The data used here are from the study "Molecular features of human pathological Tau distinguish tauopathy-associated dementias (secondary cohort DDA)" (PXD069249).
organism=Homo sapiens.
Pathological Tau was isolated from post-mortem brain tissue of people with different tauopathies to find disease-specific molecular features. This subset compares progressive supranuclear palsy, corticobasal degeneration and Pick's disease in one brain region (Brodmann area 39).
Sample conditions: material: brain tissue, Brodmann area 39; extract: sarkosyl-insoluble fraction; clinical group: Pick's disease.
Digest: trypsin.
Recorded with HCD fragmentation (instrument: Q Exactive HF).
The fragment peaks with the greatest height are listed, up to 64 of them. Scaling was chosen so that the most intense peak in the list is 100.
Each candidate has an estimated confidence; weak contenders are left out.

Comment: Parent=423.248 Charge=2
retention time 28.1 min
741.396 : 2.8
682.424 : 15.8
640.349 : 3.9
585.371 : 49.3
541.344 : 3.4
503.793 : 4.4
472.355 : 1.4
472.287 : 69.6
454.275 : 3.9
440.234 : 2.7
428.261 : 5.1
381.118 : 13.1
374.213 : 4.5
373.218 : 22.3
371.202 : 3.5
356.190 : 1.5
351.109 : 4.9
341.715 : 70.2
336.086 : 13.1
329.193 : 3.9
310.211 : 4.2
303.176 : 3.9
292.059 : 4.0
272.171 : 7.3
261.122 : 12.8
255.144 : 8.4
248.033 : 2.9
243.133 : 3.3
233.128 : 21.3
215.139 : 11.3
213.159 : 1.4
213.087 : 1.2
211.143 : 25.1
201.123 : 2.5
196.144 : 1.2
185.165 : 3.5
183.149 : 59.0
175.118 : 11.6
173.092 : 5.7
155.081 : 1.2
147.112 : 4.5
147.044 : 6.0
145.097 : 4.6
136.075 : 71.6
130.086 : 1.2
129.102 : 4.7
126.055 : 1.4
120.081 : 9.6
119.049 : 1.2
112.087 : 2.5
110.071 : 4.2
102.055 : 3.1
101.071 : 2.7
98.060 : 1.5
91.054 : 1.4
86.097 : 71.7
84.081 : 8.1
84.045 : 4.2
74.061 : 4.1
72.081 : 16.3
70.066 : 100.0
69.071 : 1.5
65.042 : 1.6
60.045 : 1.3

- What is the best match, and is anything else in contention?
  YPIVTPR
Match confidence: 0.99
Runners-up: n/a

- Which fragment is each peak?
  {"Imm-P": 70.066, "Imm-L/I": 86.097, "Imm-Y": 136.075, "y6 2+": 341.715, "y4": 472.287, "int(PI-CO)": 183.149, "y5": 585.371, "int(PI)": 211.143, "y3": 373.218, "a2": 233.128, "Imm-V": 72.081, "y6": 682.424, "b2": 261.122, "y1": 175.118, "y2-NH3": 255.144, "y2": 272.171, "int(PIV)": 310.211, "Imm-T": 74.061, "y4-H2O": 454.275, "int(IV-CO)": 185.165, "int(VT)": 201.123, "Imm-R-NH3": 112.087, "int(IV)": 213.159}

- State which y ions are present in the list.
  y1, y2, y3, y4, y5 and y6.

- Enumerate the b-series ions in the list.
  b2.

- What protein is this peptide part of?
  Aggrecan core protein (ACAN, P16112), residues 634 to 640.

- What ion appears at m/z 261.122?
  m/z 261.122, ion b2, the first 2 residues (YP), charge 1+.